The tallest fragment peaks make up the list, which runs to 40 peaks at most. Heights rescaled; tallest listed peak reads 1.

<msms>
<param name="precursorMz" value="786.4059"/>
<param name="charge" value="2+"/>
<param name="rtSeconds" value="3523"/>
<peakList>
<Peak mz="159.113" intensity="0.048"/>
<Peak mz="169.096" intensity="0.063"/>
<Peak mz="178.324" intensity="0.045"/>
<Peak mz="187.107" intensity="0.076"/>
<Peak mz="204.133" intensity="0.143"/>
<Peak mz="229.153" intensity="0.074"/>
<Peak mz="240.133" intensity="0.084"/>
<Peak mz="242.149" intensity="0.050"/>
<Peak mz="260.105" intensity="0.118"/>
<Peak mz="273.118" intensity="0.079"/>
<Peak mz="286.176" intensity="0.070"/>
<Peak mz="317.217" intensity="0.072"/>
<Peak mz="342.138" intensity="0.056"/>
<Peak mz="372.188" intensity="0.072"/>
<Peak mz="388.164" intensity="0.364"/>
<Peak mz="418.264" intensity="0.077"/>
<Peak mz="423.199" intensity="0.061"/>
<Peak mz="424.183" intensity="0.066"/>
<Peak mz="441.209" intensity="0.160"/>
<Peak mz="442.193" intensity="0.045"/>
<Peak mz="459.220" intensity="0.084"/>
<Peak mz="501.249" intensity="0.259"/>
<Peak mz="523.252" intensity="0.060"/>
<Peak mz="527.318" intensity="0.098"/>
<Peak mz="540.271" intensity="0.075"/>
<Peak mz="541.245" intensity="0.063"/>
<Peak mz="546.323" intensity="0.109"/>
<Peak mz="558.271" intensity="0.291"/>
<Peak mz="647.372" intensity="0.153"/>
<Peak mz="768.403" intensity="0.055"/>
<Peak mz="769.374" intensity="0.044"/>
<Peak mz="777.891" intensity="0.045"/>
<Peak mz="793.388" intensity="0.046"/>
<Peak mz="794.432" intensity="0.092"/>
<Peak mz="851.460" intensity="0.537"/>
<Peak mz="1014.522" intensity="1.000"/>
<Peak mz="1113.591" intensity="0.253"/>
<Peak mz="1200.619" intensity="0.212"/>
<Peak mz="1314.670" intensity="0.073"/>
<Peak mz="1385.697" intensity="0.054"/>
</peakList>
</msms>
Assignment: VSANSVYGFTGATIGK [confident, 99%]
Calculated monoisotopic mass: 1570.7991 Da | Share of listed intensity explained: 68% | Cleavages seen: 12 of 15 | Neutral mass: 1570.797 Da | Order not fixed by the main ion series: V1-S2, G11-A12, G15-K16
What each peak is: a_2 at 159.11, b_2-H2O at 169.10, b_2 at 187.11, y_2 at 204.13, b_3-H2O at 240.13, internal-SAN at 273.12, internal-ATI at 286.18, y_3 at 317.22, b_4 at 372.19, y_4 at 418.26, b_5-H2O at 441.21, b_5-NH3 at 442.19, b_5 at 459.22, b_6-H2O at 540.27, y_6 at 546.32, y_7 at 647.37, prec-NH3 2+ at 777.89, y_8 at 794.43, y_9 at 851.46, y_10 at 1014.52, y_11 at 1113.59, y_12 at 1200.62, y_13 at 1314.67, y_14 at 1385.70

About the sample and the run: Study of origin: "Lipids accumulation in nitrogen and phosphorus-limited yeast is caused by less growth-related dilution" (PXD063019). Organisms in this study: Yarrowia lipolytica and Rhodotorula toruloides. Sample conditions: strain: IFO0880; material: cells; method: label-free data-dependent acquisition, Orbitrap Fusion Lumos. Proteins were subjected to digestion with trypsin. The fragments were produced by HCD.